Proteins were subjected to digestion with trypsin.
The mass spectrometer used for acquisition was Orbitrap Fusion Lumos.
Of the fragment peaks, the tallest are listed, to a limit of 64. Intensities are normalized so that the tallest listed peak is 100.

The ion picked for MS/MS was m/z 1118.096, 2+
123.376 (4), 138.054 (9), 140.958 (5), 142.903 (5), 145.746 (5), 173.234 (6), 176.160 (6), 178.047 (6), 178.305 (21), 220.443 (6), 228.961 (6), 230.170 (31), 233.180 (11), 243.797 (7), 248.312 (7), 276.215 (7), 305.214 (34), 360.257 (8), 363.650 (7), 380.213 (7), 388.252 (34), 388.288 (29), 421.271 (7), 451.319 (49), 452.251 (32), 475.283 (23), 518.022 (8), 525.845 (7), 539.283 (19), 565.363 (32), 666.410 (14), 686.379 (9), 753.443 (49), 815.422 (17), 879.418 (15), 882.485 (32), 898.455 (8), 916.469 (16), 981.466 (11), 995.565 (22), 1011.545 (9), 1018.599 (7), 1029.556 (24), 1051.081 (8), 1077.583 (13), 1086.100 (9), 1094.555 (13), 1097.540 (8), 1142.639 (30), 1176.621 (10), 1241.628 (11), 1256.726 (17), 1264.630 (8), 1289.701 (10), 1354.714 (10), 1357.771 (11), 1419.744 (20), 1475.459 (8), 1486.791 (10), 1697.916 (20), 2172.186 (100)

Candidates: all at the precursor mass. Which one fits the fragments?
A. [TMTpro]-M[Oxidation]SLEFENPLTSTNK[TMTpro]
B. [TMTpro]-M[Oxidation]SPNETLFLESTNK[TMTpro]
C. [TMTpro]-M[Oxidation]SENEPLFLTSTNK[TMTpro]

B; [TMTpro]-M[Oxidation]SPNETLFLESTNK[TMTpro].

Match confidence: 99%
Peak identities:
305.214	whole tag
451.319	y1
452.251	b1
475.283	b2-CH4SO
539.283	b2
565.363	y2
666.410	y3
686.379	b4-CH4SO
753.443	y4
815.422	b5-CH4SO
879.418	b5
882.485	y5
916.469	b6-CH4SO
995.565	y6
1029.556	b7-CH4SO
1086.100	precursor-CH4SO^2+
1142.639	y7
1176.621	b8-CH4SO
1289.701	b9-CH4SO